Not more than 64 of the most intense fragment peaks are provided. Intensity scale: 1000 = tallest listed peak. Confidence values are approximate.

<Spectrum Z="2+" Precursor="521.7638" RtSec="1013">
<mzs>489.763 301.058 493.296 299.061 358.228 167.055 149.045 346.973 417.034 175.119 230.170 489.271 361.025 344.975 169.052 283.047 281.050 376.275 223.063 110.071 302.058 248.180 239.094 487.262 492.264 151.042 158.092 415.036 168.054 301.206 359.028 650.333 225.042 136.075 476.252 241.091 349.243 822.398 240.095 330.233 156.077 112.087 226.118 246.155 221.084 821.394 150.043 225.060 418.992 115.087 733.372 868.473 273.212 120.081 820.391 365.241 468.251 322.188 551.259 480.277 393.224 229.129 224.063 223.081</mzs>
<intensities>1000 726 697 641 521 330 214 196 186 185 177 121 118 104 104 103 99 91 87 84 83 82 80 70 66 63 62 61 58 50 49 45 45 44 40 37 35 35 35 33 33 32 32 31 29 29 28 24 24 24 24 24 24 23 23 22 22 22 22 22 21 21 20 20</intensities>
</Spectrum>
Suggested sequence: [+229.1629]-FDTGM[+15.9949]AR (highly likely)
PTMs: a TMT 6/10/11-plex tag on the N-terminus and oxidation on M5 | Theoretical neutral mass: 1041.5116 Da | Bonds covered: 4 of 6 | Protein's organism: Oceanidesulfovibrio marinus | Measured neutral mass: 1041.513 Da | Order not shown by the fragments: F1-D2, T3-G4
Interpreted peaks: 489.76: precursor-CH4SO²⁺; 175.12: y1; 230.17: cleaved tag; 487.26: y5-CH4SO; 492.26: b2; 158.09: y1-NH3; 650.33: b4; 349.24: a1; 112.09: Imm-R-NH3; 246.16: y2; 733.37: b5-CH4SO; 120.08: Imm-F; 551.26: y5; 229.13: y2-NH3

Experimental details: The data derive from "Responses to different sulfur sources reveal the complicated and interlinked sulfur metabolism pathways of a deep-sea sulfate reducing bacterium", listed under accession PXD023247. Taxonomy: Oceanidesulfovibrio marinus. Experimental condition: run type: fraction series; strain: CS1; material: cells. Proteins were digested with trypsin. Recorded with HCD fragmentation (instrument: Q Exactive Plus).